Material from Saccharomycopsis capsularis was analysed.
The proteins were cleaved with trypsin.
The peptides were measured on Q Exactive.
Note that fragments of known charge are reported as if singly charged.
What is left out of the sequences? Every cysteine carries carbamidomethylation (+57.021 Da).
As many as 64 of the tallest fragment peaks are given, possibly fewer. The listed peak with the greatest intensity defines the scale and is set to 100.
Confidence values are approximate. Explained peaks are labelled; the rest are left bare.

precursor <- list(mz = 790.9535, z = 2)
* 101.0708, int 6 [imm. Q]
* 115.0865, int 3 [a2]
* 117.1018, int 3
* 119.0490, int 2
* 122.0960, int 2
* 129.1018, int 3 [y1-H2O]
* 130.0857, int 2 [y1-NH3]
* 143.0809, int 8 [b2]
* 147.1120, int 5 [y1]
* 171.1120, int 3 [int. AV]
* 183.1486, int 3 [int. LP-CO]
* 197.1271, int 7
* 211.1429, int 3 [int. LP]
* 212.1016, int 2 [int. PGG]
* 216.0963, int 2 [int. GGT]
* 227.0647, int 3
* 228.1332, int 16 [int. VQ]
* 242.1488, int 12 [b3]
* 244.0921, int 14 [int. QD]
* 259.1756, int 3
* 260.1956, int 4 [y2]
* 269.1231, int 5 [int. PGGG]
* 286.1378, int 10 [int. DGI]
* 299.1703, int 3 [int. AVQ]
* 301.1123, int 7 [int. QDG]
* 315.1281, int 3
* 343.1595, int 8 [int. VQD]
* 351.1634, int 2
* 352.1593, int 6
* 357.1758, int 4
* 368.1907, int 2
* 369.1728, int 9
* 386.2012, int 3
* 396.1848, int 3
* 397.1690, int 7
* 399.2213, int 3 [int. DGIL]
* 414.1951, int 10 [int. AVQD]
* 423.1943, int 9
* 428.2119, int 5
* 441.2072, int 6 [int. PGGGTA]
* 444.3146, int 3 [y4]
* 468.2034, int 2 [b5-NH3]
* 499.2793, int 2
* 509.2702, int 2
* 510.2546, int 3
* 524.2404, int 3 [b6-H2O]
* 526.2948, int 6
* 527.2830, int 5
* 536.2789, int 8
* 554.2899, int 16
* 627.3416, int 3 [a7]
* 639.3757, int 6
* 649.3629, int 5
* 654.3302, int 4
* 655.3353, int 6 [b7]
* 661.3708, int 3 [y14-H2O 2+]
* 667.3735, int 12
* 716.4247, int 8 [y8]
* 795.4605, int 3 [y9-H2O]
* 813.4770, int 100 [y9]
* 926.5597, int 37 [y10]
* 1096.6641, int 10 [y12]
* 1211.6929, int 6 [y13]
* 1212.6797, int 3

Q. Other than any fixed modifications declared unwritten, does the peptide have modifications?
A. Nope.

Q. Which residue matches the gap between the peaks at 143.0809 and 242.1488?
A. The two peaks differ by 99.0679; this matches valine (V), residue mass 99.0684.

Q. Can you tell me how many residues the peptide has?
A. 17 residues.

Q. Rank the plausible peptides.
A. AAVQDGILPGGGTALLK
Match confidence: very strong

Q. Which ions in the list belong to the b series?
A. b2, b3 and b7.

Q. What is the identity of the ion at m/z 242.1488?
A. m/z 242.1488 represents b3, namely the first 3 residues (AAV), charge 1+.

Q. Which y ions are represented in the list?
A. y1, y2, y4, y8, y9, y10, y12 and y13.